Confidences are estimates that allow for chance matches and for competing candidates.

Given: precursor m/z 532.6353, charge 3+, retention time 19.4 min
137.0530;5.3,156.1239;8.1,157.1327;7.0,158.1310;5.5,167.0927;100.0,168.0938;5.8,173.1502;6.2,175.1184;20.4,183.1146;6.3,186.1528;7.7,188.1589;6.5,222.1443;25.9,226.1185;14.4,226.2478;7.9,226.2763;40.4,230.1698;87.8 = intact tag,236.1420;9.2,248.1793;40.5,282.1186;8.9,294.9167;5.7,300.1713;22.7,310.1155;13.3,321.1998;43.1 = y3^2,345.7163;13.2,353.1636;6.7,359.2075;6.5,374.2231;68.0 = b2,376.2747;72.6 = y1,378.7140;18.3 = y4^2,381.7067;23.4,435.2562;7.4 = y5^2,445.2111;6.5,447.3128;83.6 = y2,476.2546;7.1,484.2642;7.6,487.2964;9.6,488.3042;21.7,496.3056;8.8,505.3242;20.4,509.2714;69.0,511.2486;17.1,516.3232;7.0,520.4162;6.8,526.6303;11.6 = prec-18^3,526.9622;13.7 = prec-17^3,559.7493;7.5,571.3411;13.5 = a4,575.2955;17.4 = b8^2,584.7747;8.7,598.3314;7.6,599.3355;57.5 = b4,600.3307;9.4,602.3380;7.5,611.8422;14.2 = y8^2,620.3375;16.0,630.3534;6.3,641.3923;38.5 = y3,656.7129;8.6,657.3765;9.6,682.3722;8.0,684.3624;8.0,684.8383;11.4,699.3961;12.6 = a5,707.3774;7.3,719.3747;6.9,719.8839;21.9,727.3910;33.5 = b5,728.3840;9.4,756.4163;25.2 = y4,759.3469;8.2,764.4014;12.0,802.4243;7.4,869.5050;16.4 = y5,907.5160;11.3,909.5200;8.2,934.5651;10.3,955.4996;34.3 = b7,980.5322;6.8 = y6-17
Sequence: (+229.16)-GSPQQIDH(+57.02)AK(+229.16) [very likely, 90%]
Theoretical neutral mass: 1594.8833 Da
Error: +0.5 ppm
Matched intensity: 45%
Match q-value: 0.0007
Protein's organism: Homo sapiens
Neutral mass: 1594.884 Da
Stretches of unproven order: G1-S2, P3-Q4

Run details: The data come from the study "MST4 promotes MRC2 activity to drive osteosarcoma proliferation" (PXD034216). Derived from Homo sapiens. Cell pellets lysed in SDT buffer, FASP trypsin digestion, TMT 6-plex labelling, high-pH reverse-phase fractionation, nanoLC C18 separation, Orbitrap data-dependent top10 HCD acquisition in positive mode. Conditions of this sample: strain: SaOS-2; material: osteosarcoma cells; tmt mix: MST4 overexpression and empty vector control, three replicates each. The proteins underwent trypsin digestion. Instrument = Orbitrap Fusion; fragmentation = HCD.